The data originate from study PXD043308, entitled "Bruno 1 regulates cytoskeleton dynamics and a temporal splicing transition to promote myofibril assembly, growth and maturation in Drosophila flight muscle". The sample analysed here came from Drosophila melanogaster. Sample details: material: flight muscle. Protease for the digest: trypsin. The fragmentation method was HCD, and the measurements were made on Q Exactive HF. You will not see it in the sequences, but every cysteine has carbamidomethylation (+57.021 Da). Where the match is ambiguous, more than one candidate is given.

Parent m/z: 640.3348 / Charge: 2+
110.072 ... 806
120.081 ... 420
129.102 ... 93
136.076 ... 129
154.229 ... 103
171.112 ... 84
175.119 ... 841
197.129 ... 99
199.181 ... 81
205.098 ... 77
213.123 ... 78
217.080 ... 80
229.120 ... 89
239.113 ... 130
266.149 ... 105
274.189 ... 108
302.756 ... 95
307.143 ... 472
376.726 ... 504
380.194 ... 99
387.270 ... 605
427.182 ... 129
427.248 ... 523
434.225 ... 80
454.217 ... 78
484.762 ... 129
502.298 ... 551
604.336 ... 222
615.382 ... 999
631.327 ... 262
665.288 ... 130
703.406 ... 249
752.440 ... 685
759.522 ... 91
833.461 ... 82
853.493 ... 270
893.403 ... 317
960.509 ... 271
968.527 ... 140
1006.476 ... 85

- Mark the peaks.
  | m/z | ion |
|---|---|
| 175.119 | y1 |
| 274.189 | y2 |
| 387.270 | y3 |
| 502.298 | y4 |
| 615.382 | y5 |
| 752.440 | y6 |
| 376.726 | y6²⁺ |
| 853.493 | y7 |
| 427.248 | y7²⁺ |
| 968.527 | y8 |
| 484.762 | y8²⁺ |
| 427.182 | b4 |
| 665.288 | b6 |
| 893.403 | b8 |
| 1006.476 | b9 |
| 631.327 | precursor-H2O²⁺ |
| 217.080 | int. DT |
| 229.120 | int. ID |
| 239.113 | int. TH |
| 110.072 | H immonium |

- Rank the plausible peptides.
  1. (pyro)-QSIDTHLDLVR (confident, 99%)

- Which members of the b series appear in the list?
  b4, b6, b8 and b9.

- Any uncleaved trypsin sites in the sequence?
  There are none.

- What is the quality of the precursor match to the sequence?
  That is an error of -1.4 ppm, since the calculated m/z is 640.3357.

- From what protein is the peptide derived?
  Reticulon-like protein (Rtnl1, E1JHT6), residues 566 to 576 (shared; other genes: 2).